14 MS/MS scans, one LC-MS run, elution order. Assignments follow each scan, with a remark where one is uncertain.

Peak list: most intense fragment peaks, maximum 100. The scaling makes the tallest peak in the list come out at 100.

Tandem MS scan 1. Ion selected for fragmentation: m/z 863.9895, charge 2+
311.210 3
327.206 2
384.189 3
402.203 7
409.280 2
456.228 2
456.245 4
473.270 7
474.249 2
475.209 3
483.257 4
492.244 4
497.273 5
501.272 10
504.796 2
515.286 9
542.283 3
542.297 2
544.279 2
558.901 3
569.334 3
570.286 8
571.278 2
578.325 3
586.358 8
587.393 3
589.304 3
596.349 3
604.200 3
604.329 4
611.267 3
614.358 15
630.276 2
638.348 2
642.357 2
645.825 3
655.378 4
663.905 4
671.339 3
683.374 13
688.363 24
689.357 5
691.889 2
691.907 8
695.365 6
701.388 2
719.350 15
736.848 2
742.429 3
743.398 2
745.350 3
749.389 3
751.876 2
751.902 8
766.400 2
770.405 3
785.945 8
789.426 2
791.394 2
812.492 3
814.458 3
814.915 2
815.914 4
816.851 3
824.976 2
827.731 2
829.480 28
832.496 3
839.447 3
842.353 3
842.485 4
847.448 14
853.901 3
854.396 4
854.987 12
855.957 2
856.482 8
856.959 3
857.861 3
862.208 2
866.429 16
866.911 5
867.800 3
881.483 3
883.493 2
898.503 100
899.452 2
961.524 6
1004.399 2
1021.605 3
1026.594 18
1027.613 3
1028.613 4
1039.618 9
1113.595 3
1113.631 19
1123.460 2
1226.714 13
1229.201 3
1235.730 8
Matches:
#1 VGSTGVLSKPLPVSSE(me)R (80%)
#2 VGSTGVLSKPLPVSSER(me) (5%)
The site of the modification is ambiguous.
Precursor neutral mass: 1725.964 Da
Explained peaks, assuming the first: 384.189 = b5-18, 402.203 = b5, 473.270 = a6, 483.257 = b6-18, 492.244 = y4, 501.272 = b6, 504.796 = y9-18^2, 586.358 = a7, 596.349 = b7-18, 614.358 = b7, 671.339 = y6-17, 683.374 = b8-18, 688.363 = y6, 691.907 = y13^2, 701.388 = b8, 742.429 = y14^2, 785.945 = y15^2, 814.458 = y16^2, 829.480 = b9, 854.987 = parent-18^2, 881.483 = y8-17, 898.503 = y8, 1021.605 = b11-18, 1026.594 = y9, 1039.618 = b11, 1113.631 = y10, 1226.714 = y11, 1235.730 = b13

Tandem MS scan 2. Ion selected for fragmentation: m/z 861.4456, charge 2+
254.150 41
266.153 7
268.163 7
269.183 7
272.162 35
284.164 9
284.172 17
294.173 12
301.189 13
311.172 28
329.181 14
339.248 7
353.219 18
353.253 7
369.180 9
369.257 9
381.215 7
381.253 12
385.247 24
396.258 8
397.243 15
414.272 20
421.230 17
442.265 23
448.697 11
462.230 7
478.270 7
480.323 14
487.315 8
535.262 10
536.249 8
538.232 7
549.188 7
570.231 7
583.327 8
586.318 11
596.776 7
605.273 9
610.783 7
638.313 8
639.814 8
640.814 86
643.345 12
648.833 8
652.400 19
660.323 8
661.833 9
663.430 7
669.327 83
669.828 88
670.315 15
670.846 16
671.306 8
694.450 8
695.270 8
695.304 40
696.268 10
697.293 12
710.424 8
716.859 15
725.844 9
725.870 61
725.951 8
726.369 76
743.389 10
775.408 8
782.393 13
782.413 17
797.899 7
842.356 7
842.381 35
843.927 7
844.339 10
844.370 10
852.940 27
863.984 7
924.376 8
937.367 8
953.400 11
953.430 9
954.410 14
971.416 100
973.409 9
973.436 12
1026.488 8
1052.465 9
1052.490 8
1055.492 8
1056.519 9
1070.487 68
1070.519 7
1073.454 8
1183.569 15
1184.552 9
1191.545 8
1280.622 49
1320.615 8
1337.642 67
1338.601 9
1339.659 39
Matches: no reliable match
Precursor neutral mass: 1720.877 Da

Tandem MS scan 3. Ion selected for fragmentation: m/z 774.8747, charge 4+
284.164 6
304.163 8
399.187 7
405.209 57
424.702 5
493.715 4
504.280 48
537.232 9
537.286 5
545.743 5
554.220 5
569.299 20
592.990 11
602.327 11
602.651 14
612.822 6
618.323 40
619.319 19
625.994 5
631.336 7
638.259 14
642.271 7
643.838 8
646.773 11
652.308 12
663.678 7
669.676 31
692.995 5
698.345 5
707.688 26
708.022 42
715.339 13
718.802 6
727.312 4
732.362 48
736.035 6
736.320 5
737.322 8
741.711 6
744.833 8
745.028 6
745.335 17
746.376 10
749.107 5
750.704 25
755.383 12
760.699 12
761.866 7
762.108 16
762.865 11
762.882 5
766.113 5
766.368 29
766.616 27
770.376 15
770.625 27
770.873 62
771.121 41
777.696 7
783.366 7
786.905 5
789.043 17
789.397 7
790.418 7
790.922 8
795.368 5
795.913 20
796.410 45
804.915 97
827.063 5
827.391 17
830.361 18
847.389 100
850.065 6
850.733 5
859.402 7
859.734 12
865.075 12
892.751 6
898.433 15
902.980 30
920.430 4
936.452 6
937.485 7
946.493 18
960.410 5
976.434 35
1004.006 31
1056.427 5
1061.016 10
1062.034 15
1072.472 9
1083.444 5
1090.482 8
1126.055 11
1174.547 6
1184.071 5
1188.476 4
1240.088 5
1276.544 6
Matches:
#1 NAALH(ox)EIGNIVHHSVPVSDNEDNNVTER (65%)
Precursor neutral mass: 3095.470 Da
Explained peaks: 304.163 = y2, 399.187 = int(PVSD), 405.209 = y3, 504.280 = y4, 537.232 = y9-17^2, 545.743 = y9^2, 569.299 = b16^3, 602.327 = b17^3, 618.323 = y5, 631.336 = b18^3, 638.259 = y11-17^2, 642.271 = int(PVSDNE), 646.773 = y11^2, 652.308 = b6, 669.676 = b19^3, 707.688 = b20^3, 708.022 = b20^3 iso1, 715.339 = y6-17, 732.362 = y6, 736.320 = y13-17^2, 744.833 = y13^2, 746.376 = b14-18^2, 750.704 = b21^3, 755.383 = b14^2, 770.376 = parent-18^4, 770.625 = parent-17^4, 770.873 = parent-17^4 iso1, 771.121 = parent-17^4 iso2, 789.043 = b22^3, 795.913 = b15-18^2, 796.410 = b15-17^2, 804.915 = b15^2, 827.063 = b23^3, 830.361 = y7-17, 847.389 = y7, 865.075 = b24^3, 902.980 = b17^2, 936.452 = b9, 937.485 = b18-18^2, 946.493 = b18^2, 976.434 = y8, 1004.006 = b19^2, 1061.016 = b20^2, 1072.472 = y9-18, 1090.482 = y9, 1174.547 = b22-17^2, 1188.476 = y10-17, 1240.088 = b23^2

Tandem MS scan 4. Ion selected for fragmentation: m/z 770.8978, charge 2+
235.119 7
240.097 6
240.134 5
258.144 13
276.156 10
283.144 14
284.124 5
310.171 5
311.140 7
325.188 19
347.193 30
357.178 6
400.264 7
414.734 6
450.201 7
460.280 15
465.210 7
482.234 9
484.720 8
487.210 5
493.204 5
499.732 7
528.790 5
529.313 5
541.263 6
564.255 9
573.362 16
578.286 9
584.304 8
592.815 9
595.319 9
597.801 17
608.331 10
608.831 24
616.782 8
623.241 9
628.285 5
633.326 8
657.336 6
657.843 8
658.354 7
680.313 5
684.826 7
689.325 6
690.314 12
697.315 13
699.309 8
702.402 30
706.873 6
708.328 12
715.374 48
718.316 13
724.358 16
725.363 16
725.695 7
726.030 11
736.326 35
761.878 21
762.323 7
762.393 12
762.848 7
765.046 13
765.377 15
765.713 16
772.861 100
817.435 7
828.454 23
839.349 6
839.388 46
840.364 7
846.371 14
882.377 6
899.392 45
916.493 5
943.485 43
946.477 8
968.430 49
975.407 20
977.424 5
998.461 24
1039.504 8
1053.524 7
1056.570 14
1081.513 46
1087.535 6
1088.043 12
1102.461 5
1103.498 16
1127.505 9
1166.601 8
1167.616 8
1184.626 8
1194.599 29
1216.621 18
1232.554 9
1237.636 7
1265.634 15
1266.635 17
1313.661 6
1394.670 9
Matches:
#1 (pyro)-EVDRLEDELLAEK (85%)
Intensity explained: 41%
Bond coverage: 11 of 12
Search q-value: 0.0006
Precursor neutral mass: 1539.781 Da
Order taken from the database: V2-D3
Explained peaks: 258.144 = y2-18, 276.156 = y2, 347.193 = y3, 460.280 = y4, 465.210 = b4-17, 482.234 = b4, 484.720 = b8^2, 541.263 = b9^2, 573.362 = y5, 578.286 = b5-17, 595.319 = b5, 597.801 = b10^2, 608.331 = y10^2, 633.326 = b11^2, 657.336 = y11-17^2, 657.843 = y11-17^2 iso1, 689.325 = b12-17^2, 702.402 = y6, 706.873 = y12-17^2, 715.374 = y12^2, 724.358 = b6, 761.878 = parent-18^2, 762.393 = parent-17^2, 817.435 = y7, 839.388 = b7, 946.477 = y8, 968.430 = b8, 1053.524 = a9, 1081.513 = b9, 1166.601 = a10, 1194.599 = b10, 1237.636 = a11, 1265.634 = b11, 1266.635 = b11 iso1, 1313.661 = y11-17, 1394.670 = b12

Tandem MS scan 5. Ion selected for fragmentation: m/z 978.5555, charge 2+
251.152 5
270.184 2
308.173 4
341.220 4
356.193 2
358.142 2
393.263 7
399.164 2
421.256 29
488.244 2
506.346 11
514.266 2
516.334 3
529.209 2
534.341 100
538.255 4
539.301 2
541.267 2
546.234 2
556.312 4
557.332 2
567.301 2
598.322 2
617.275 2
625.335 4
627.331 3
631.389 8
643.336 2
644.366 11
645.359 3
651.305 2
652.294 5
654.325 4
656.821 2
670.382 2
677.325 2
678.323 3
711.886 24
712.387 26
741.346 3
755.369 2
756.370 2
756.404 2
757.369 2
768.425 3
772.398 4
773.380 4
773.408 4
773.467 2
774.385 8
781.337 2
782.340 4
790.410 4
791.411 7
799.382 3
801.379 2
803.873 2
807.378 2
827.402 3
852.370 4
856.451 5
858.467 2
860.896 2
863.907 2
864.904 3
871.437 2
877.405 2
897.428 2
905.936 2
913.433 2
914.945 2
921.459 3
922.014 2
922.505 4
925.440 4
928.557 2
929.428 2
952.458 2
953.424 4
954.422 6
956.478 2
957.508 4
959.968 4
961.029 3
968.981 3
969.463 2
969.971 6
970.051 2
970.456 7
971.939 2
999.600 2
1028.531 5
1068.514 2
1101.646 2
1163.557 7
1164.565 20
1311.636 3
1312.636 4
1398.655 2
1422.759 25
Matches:
#1 IHGLLPPTVATPN(deam)LQVER (75%)
#2 IHGLLPPTVATPNLQ(deam)VER (20%)
The site of the modification is ambiguous.
Precursor neutral mass: 1955.096 Da
Explained peaks, assuming the first: 251.152 = b2, 308.173 = b3, 341.220 = int(LQV), 393.263 = a4, 421.256 = b4, 506.346 = a5, 514.266 = y4-17, 516.334 = b5-18, 534.341 = b5, 631.389 = b6, 644.366 = y5, 711.886 = y13^2, 712.387 = y13^2 iso1, 768.425 = y14^2, 856.451 = y7, 922.014 = y17^2, 928.557 = b9, 957.508 = y8, 970.051 = parent-17^2, 999.600 = b10, 1028.531 = y9, 1422.759 = y13

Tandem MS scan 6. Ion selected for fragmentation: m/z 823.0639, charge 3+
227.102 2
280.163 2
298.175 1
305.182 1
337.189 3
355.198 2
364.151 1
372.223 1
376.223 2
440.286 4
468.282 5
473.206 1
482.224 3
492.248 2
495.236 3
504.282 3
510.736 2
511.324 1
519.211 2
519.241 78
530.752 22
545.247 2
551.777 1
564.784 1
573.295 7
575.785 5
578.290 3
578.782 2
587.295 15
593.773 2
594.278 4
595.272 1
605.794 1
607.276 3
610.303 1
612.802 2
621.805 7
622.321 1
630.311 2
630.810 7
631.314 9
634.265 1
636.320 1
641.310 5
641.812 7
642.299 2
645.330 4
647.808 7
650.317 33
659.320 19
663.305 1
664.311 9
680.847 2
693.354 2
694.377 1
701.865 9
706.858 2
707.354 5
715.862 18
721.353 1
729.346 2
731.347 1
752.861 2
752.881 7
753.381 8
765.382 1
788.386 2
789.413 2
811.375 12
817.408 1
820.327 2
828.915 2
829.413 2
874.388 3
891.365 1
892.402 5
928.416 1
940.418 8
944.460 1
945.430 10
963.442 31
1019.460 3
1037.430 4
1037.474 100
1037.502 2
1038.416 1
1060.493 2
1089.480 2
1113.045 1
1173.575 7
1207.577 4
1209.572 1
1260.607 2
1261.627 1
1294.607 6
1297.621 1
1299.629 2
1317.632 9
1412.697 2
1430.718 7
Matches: unassigned
Precursor neutral mass: 2466.170 Da

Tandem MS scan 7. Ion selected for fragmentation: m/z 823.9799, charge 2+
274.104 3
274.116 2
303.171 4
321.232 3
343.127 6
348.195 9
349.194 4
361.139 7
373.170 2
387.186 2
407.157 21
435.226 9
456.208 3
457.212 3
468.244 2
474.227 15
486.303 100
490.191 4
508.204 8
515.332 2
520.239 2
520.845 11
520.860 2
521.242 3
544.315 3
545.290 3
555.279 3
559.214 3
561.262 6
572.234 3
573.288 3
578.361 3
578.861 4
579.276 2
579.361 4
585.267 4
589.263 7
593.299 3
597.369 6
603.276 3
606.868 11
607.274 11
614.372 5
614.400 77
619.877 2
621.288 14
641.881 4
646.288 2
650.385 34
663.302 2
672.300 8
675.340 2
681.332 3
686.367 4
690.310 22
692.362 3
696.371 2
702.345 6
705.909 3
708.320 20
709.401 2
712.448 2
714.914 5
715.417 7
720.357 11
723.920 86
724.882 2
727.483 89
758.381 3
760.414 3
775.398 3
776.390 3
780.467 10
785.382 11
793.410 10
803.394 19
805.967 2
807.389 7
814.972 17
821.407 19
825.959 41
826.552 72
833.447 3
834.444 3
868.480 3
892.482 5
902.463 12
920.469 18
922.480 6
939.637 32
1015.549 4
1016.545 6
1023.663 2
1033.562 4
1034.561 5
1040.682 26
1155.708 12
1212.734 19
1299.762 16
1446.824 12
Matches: no confident match
Precursor neutral mass: 1645.945 Da

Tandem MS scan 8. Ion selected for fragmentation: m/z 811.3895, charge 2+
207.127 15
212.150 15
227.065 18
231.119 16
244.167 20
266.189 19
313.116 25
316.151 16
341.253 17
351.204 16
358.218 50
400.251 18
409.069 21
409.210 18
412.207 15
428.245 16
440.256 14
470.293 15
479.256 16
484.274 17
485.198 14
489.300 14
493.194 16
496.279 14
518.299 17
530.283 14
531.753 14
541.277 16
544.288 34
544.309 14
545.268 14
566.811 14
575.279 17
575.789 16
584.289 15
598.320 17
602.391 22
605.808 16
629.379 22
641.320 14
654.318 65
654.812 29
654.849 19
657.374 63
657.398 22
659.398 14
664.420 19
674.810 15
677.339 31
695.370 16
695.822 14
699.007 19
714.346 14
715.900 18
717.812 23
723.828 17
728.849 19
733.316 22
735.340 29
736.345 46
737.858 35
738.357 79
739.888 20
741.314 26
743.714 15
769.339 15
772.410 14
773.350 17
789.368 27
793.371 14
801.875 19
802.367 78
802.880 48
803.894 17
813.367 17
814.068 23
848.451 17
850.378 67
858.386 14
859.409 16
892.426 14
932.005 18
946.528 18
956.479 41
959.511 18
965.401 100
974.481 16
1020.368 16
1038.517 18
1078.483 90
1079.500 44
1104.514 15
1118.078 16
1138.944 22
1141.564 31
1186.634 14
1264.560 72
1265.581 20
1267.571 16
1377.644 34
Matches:
#1 FPIWLDDGC(cam)E(me)VTR (80%)
#2 FPIWLDDGC(cam)EVTR(me) (5%)
The site of the modification is ambiguous.
Precursor neutral mass: 1620.764 Da
Explained peaks, assuming the first: 358.218 = b3, 518.299 = y4, 544.288 = b4, 629.379 = a5, 657.374 = b5, 728.849 = y12-18^2, 735.340 = y6, 737.858 = y12^2, 772.410 = b6, 802.367 = parent-18^2, 802.880 = parent-17^2, 850.378 = y7, 965.401 = y8, 1078.483 = y9, 1264.560 = y10, 1377.644 = y11

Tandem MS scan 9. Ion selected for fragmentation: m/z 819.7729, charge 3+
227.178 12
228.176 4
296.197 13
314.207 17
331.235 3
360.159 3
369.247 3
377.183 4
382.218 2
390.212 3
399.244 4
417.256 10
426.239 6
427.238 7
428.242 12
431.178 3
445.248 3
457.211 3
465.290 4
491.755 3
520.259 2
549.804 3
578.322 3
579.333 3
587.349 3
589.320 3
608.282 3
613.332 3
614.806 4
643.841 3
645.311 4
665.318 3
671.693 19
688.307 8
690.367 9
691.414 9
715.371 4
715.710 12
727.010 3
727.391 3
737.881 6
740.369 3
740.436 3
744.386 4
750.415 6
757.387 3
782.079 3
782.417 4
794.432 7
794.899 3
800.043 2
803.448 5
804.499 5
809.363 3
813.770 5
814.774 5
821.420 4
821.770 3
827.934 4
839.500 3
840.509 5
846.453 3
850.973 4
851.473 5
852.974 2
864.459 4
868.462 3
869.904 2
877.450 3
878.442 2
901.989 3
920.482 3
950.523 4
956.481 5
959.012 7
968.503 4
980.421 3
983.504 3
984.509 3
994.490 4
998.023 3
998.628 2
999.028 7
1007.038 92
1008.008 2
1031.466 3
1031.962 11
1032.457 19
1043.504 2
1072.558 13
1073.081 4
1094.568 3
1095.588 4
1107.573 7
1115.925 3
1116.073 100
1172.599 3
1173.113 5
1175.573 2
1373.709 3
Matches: no reliable match
Precursor neutral mass: 2456.297 Da

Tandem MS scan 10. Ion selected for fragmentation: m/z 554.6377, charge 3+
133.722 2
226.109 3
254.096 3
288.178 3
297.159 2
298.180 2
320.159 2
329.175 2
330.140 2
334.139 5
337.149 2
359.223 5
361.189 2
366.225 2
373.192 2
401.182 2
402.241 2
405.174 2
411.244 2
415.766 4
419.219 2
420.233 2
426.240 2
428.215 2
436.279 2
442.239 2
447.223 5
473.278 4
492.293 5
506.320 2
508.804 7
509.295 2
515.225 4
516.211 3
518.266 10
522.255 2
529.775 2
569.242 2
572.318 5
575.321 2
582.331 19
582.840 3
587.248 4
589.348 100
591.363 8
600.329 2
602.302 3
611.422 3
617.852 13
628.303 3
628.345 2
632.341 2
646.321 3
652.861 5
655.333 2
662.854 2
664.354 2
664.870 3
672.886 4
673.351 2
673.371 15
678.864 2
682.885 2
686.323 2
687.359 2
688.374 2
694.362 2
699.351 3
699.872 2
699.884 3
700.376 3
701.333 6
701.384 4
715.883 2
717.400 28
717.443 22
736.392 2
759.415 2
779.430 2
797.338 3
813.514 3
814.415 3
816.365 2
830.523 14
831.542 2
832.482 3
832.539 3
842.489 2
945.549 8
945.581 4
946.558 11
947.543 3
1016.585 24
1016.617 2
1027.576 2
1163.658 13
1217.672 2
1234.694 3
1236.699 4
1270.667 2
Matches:
#1 DIAQAFADLKPGFVR(me) (85%)
Intensity explained: 61%
Bond coverage: 9 of 14
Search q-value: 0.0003
Precursor neutral mass: 1660.891 Da
Order taken from the database: D1-I2, A3-Q4, G12-R15
Explained peaks: 334.139 = int(FAD), 359.223 = y6^2, 405.174 = int(AFAD), 415.766 = y7^2, 428.215 = b4, 447.223 = int(FADL), 473.278 = y8^2, 492.293 = y4, 508.804 = y9^2, 572.318 = y5-17, 582.331 = y10^2, 589.348 = y5, 617.852 = y11^2, 628.303 = b6-18, 646.321 = b6, 672.886 = y12-18^2, 673.371 = y12-17^2, 699.351 = b7-18, 717.400 = y13^2, 717.443 = y6, 830.523 = y7, 945.549 = y8, 1016.585 = y9, 1163.658 = y10, 1217.672 = y11-17, 1234.694 = y11

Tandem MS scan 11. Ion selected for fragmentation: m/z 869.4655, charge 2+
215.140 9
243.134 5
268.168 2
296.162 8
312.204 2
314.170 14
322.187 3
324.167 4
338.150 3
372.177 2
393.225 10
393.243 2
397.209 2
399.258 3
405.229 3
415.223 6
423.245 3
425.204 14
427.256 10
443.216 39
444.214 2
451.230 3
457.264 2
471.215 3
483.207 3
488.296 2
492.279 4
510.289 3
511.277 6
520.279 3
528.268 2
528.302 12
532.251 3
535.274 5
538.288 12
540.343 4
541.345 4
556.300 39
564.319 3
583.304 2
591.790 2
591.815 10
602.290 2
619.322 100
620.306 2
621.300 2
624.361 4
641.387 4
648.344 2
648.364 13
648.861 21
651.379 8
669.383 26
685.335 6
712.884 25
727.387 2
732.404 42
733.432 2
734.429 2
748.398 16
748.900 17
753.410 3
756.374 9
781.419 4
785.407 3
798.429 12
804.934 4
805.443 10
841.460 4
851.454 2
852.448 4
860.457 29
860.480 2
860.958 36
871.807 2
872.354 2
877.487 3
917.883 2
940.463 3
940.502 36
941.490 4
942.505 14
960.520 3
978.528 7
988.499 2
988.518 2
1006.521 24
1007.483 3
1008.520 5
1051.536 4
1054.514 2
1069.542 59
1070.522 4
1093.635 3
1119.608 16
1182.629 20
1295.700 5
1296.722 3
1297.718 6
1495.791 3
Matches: not identified
Precursor neutral mass: 1736.916 Da

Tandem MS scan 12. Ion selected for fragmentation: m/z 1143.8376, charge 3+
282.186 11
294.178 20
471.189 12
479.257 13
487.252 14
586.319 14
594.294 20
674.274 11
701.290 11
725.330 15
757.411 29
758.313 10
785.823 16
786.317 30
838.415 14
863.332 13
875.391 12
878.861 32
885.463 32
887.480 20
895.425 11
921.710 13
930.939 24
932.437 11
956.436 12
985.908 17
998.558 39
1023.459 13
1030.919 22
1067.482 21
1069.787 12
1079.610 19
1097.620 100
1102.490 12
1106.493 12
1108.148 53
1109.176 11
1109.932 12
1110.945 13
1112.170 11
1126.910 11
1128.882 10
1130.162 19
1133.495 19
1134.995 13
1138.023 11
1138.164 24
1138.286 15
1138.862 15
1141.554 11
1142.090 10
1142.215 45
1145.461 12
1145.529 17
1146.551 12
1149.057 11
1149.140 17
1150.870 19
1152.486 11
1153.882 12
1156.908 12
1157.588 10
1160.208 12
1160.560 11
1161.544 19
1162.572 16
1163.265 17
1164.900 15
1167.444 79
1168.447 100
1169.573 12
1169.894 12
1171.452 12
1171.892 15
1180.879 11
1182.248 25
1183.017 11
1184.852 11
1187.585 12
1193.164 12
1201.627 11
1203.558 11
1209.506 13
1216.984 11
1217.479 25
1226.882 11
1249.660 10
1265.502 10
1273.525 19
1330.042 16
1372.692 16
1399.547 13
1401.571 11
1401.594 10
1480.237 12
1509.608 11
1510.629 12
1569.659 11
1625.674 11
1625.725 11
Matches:
#1 LVSLSEQQLVDC(cam)STNWGNNGC(cam)N(deam)GGLMDNAFK (80%)
Precursor neutral mass: 3428.491 Da
Explained peaks: 282.186 = b3-18, 294.178 = y2, 479.257 = y4, 594.294 = y5, 725.330 = y6, 757.411 = b7, 838.415 = y7, 885.463 = b8, 895.425 = y8, 985.908 = y18^2, 998.558 = b9, 1067.482 = y10, 1079.610 = b10-18, 1097.620 = b10, 1138.164 = parent-17^3, 1209.506 = y11-18, 1372.692 = b12, 1569.659 = y15

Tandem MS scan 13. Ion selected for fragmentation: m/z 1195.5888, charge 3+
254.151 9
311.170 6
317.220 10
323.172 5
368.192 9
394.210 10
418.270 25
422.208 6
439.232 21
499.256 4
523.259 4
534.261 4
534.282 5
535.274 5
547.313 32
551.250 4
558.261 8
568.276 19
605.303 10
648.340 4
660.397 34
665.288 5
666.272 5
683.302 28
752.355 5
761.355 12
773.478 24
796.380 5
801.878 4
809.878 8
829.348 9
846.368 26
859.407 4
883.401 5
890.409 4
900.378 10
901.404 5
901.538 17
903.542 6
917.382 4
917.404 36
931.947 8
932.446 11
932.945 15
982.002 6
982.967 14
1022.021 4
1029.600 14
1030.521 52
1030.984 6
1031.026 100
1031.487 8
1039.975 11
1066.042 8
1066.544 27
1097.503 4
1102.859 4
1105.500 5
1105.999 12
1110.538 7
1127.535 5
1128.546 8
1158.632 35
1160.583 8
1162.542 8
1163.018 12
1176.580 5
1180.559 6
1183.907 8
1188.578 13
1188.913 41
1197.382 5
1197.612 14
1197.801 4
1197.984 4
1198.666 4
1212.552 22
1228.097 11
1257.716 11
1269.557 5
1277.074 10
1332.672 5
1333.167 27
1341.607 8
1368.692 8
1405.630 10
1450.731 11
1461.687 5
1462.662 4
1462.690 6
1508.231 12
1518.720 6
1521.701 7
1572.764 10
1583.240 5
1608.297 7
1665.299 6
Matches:
#1 GPVNADDYAPIH(ox)ADAPPFTDMNVEQQILETGIK at M+2 (45%)
#2 GPVNADDYAP(ox)IHADAPPFTDMNVEQQILETGIK at M+2 (40%)
The site of the modification is ambiguous.
Precursor neutral mass: 3583.745 Da (M+2 peak)
Explained peaks, assuming the first: 254.151 = b3, 317.220 = y3, 368.192 = b4, 418.270 = y4, 422.208 = b5-17, 439.232 = b5, 499.256 = int(EQQI), 547.313 = y5, 558.261 = int(PPFTD), 660.397 = y6, 773.478 = y7, 801.878 = b16-18^2, 859.407 = b17^2, 901.538 = y8, 932.945 = b18^2, 982.002 = y17^2, 1022.021 = y18-17^2, 1029.600 = y9, 1030.521 = y18^2, 1031.026 = y18^2 iso1, 1066.042 = y19^2, 1066.544 = y19^2 iso1, 1097.503 = b21-18^2, 1110.538 = y30^3, 1158.632 = y10, 1188.913 = parent-18^3, 1257.716 = y11, 1341.607 = b25^2, 1405.630 = b26^2, 1518.720 = b28^2, 1572.764 = y28^2, 1583.240 = b29^2, 1608.297 = y29^2, 1665.299 = y30^2

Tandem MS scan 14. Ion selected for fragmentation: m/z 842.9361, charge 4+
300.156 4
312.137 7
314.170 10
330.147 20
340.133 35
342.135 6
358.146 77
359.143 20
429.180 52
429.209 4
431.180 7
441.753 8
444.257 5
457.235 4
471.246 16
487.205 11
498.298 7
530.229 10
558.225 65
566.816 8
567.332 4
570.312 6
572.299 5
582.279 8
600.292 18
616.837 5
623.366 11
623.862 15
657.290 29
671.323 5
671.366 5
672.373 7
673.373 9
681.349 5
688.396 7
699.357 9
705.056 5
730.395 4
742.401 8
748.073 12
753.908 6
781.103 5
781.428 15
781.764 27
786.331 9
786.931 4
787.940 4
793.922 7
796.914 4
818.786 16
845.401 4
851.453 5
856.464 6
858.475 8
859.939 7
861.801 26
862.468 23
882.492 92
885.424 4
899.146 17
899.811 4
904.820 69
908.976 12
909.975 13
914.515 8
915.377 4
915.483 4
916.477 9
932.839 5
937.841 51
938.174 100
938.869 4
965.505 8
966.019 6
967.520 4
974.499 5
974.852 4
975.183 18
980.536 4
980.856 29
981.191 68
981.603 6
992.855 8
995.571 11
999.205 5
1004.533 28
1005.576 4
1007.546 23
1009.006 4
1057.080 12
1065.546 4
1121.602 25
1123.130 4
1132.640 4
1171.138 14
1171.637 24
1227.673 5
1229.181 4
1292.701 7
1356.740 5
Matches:
#1 C(pyrocam)TIAEVEEIVEVGELKPDEIHIPNIFVHR (70%)
Precursor neutral mass: 3367.715 Da
Explained peaks: 300.156 = int(AEV), 314.170 = int(IAE), 330.147 = a3, 340.133 = b3-18, 358.146 = b3, 429.180 = b4, 441.753 = y7^2, 471.246 = int(VEEI), 487.205 = int(EVEE), 498.298 = y8^2, 530.229 = a5, 558.225 = b5, 566.816 = y9^2, 623.366 = y10^2, 657.290 = b6, 705.056 = y18^3, 748.073 = y19^3, 781.103 = y20^3, 786.331 = b7, 793.922 = y13^2, 818.786 = y21^3, 861.801 = y22^3, 882.492 = y7, 904.820 = y23^3, 914.515 = y15^2, 915.377 = b8, 937.841 = y24^3, 938.174 = y24^3 iso1, 980.856 = y25^3, 981.191 = y25^3 iso1, 995.571 = y8, 1004.533 = y26^3, 1007.546 = y17^2, 1057.080 = y18^2, 1065.546 = b28^3, 1121.602 = y19^2, 1132.640 = y9, 1171.138 = y20^2, 1171.637 = y20^2 iso1, 1227.673 = y21^2, 1356.740 = y23^2

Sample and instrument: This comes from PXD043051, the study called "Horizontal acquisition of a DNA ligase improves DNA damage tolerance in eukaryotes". The sample was prepared from Adineta vaga. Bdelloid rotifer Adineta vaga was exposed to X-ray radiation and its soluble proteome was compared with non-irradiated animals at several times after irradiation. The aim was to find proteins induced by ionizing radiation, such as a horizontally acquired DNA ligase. Digestion was done with trypsin. The instrument used was timsTOF Pro.